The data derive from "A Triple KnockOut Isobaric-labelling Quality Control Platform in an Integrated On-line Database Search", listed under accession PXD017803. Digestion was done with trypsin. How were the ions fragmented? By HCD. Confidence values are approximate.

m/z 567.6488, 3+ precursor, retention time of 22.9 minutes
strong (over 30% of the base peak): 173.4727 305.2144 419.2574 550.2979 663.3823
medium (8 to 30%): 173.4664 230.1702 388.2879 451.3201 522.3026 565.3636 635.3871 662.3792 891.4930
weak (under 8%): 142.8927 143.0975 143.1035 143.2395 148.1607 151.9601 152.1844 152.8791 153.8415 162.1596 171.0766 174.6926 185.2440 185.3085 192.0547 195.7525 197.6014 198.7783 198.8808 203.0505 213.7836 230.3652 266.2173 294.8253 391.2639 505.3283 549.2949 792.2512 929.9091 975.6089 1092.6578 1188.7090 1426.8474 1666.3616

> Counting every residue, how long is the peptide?
The peptide is 9 residues long.

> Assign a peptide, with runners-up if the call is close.
[iTRAQ8plex]-NMLLDMNNK[iTRAQ8plex], 0.99

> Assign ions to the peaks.
451.3201,y(1)
565.3636,y(2)
419.2574,b(1)
550.2979,b(2)
663.3823,b(3)
891.4930,b(5)
662.3792,y(3)-NH3
391.2639,a(1)
522.3026,a(2)
635.3871,a(3)
305.2144,tag ion

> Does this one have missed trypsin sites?
No, none.

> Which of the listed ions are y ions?
y1 and y2.

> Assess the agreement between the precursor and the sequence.
The calculated m/z is 567.6476, so the error is +2.1 ppm.